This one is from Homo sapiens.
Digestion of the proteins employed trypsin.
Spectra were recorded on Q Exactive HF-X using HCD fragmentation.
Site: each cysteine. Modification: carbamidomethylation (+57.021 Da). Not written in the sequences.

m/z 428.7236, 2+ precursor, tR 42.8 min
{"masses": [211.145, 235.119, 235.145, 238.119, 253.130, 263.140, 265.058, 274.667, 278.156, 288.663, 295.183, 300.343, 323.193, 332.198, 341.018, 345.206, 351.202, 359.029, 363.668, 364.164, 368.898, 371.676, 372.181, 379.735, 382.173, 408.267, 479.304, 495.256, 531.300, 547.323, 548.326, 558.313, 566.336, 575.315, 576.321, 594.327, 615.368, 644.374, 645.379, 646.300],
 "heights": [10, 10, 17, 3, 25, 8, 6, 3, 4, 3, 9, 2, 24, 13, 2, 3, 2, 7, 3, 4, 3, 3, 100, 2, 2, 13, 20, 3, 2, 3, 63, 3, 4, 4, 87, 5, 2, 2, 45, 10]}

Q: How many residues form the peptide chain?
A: 7 residues.

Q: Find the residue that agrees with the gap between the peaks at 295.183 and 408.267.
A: It works out to 113.084, which fits leucine or isoleucine (L/I) (residue mass 113.084).

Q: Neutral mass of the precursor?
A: 855.433 Da, i.e. (m/z − 1.00728) × 2.

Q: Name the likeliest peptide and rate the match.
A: LPS[Phospho]ALNR[Label:13C(6)]
Certainty: very high, 99%

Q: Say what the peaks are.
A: 372.181 is y6++; 548.326 is y5-H3PO4; 645.379 is y6-H3PO4; 323.193 is y6-H3PO4++; 479.304 is y4; 408.267 is y3; 211.145 is b2; 646.300 is y5; 295.183 is y2; 265.058 is int PS[Phospho]; 278.156 is y2-NH3; 274.667 is y5-H3PO4++; 363.668 is y6-NH3++; 379.735 is p-H3PO4++; 351.202 is b4-H3PO4

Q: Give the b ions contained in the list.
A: b2.